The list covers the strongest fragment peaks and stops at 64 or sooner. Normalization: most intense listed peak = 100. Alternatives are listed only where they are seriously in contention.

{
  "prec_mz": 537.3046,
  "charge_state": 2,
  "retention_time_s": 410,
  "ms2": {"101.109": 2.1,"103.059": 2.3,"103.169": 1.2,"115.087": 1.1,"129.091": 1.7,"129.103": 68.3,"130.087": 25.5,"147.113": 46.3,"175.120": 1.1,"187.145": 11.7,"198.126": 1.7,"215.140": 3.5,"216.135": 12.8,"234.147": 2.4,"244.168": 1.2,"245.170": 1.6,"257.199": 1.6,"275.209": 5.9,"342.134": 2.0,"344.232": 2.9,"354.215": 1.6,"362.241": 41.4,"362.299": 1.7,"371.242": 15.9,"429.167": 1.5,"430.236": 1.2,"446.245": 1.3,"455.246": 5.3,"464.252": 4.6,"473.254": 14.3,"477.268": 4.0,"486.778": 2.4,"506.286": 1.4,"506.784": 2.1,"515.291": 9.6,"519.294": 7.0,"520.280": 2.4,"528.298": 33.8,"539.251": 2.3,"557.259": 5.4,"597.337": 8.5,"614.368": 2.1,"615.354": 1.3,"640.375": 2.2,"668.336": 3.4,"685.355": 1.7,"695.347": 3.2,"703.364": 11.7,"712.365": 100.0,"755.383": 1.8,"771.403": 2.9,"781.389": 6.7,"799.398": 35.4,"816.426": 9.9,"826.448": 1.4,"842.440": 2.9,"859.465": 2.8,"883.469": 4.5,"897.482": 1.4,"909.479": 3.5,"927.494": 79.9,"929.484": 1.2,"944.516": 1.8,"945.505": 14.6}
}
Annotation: 101.11 (Imm-K); 129.10 (y1-H2O); 130.09 (y1-NH3); 147.11 (y1); 187.15 (a2); 198.13 (internal SK-H2O); 215.14 (b2); 216.14 (internal SK); 257.20 (y2-H2O); 275.21 (y2); 344.23 (y3-H2O); 354.22 (b3-NH3); 362.24 (y3); 371.24 (b3); 430.24 (y7++); 455.25 (b8-H2O++); 464.25 (b8++); 477.27 (y4); 486.78 (y8++); 528.30 (p-H2O++); 557.26 (internal PEDSK); 597.34 (b5); 685.36 (y6-H2O); 703.36 (y6); 712.37 (b6); 771.40 (a7); 781.39 (b7-H2O); 799.40 (b7); 842.44 (y7-NH3); 859.47 (y7); 909.48 (b8-H2O); 927.49 (b8)
Plausible peptides:
  TLRPEDSKK, probability 99%
Modifications: none
Monoisotopic mass: 1072.5877 Da
Precursor error: +6.5 ppm
Share of listed intensity explained: 84%
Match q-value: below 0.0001
Protein: Tungsten containing formylmethanofuran dehydrogenase, subunit A (fwdA, Q6LXU8)
Residues: 70-78

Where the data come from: Organisms in this study: Nitratidesulfovibrio vulgaris str. Hildenborough and Methanococcus maripaludis S2. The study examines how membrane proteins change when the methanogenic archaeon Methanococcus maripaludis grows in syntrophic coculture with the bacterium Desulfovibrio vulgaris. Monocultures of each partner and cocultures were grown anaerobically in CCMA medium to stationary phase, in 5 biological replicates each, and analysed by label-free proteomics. The sample: material: whole cells; medium: CCMA medium, anaerobic, 37 °C; time: stationary phase. Digest: trypsin. The peptide ions were fragmented by HCD; the mass spectrometer was Orbitrap Exploris 480.